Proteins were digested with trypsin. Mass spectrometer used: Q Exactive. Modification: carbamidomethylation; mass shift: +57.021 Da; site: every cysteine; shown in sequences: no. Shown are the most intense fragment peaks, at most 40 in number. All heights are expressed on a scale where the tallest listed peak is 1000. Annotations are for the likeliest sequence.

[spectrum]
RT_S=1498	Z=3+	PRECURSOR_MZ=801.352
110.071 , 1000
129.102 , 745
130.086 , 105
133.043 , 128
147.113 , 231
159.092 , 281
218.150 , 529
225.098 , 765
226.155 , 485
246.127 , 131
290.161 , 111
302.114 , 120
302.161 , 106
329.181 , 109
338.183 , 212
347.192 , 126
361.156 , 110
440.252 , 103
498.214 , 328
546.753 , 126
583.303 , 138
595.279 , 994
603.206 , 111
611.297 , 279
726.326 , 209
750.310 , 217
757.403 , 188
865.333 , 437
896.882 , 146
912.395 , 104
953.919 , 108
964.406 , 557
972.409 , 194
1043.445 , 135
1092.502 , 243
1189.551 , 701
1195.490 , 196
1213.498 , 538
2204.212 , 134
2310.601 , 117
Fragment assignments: y1+ = 147.113, y2+ = 218.150, y3+ = 347.192, y6+ = 750.310, y7+ = 865.333, y8+ = 964.406, y9+ = 1092.502, y9++ = 546.753, y10+ = 1189.551, y10++ = 595.279, b2+ = 225.098, b3+ = 338.183, b4+ = 498.214, b5+ = 611.297, b6+ = 726.326, b8+ = 912.395, b10+ = 1213.498, y1-H2O+ = 129.102, y1-NH3+ = 130.086, y3-H2O+ = 329.181, b10-H2O+ = 1195.490, a5+ = 583.303, internal PK = 226.155, internal WD = 302.114, internal SIC = 361.156, internal DPKV = 440.252, imm H = 110.071, imm C(cam) = 133.043, imm W = 159.092
Candidate: HSICIN(deam)GEWDPKVDCNEEAK (99%)
Modified residues: deamidation on N6
Explained intensity: 87%
Bond coverage: 14 of 19
Neutral mass: 2401.034 Da
Order taken from the database: H1-S2, G7-E8, W9-D10, C15-E17